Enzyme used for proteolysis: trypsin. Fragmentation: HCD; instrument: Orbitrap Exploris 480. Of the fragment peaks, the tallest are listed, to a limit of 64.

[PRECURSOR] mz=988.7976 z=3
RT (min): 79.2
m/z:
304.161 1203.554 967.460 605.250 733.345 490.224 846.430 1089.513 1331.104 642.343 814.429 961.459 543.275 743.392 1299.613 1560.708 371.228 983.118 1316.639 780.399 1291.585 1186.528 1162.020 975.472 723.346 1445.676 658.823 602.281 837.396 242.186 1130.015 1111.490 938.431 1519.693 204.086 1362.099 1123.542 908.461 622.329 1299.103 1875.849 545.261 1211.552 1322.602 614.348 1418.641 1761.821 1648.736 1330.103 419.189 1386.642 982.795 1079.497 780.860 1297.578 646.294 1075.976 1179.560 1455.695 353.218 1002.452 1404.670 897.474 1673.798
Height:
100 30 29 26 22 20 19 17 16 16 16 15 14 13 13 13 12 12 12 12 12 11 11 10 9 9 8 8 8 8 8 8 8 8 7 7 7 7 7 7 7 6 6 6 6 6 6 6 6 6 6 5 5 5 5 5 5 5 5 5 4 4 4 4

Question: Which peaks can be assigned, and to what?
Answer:
mz,ion
304.161,y2 +ER
419.189,y3 +D
490.224,y4 +A
605.250,y5 +D
733.345,y6 +K
846.430,y7 +L
975.472,y8 +E
1203.554,y10 +NN
602.281,y10++
1316.639,y11 +L
658.823,y11++
1445.676,y12 +E
723.346,y12++
1560.708,y13 +D
780.860,y13++
1673.798,y14 +L
837.396,y14++
1002.452,y17++ +QSD
1075.976,y18++ +M[Oxidation]
1111.490,y19++ +A
1162.020,y20++ +T
1211.552,y21++ +V
1297.578,y23++ +GD
1362.099,y24++ +E
1418.641,y25++ +L
242.186,b2 +KL
371.228,b3 +E
543.275,b5 +GD
642.343,b6 +V
743.392,b7 +T
814.429,b8 +A
961.459,b9 +M[Oxidation]
1089.513,b10 +Q
545.261,b10++
1291.585,b12 +SD
646.294,b12++
1404.670,b13 +L
1519.693,b14 +D
1648.736,b15 +E
1761.821,b16 +L
1875.849,b17 +N
938.431,b17++
1331.104,b24++
1186.528,y10-NH3
1299.613,y11-NH3
1079.497,y19-CH4SO++
1130.015,y20-CH4SO++
1179.560,y21-CH4SO++
1330.103,y24-CH4SO++
353.218,b3-H2O
1386.642,b13-H2O
1455.695,b14-CH4SO
1322.602,b24-NH3++
614.348,a6
967.460,precursor-CH4SO+++
982.795,precursor-H2O+++
983.118,precursor-NH3+++

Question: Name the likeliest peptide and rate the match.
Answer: KLEGDVTAM[Oxidation]QSDLDELNNELKDADER
Probability correct: 99%